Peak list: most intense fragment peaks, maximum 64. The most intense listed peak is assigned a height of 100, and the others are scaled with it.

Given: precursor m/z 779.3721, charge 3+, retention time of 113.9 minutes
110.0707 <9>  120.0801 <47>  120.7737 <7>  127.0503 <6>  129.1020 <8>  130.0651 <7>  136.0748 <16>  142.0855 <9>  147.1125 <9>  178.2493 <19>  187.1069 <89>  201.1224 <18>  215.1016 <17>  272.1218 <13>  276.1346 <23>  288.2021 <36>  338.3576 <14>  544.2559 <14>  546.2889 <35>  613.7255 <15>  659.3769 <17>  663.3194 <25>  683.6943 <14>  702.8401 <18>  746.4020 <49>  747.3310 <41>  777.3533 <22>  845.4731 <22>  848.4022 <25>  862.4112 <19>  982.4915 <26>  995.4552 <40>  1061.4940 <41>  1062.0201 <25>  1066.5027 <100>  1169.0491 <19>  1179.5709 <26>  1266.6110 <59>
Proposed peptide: DVGNIDGVYHSIAFANMEDLR
ID confidence: 99%
Modifications: none
Chemical formula: C101H154N28O34S
Share of listed intensity explained: 58%
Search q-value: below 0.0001
Measured neutral mass: 2335.094 Da
Residues the ladder does not order: D1-V2, N4-H10, M17-D19, L20-R21
Explained peaks: 110.0707 imm. H, 120.0801 imm. F, 136.0748 imm. Y, 187.1069 a2, 201.1224 int SI, 215.1016 b2, 272.1218 b3, 288.2021 y2, 663.3194 y5, 777.3533 y6, 848.4022 y7, 995.4552 y8, 1061.4940 y19++, 1066.5027 y9, 1179.5709 y10, 1266.6110 y11

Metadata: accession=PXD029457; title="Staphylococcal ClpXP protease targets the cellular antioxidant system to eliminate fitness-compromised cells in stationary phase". The biological material was derived from Staphylococcus aureus. Protein digestion was performed with trypsin. Recorded on Orbitrap Fusion Lumos.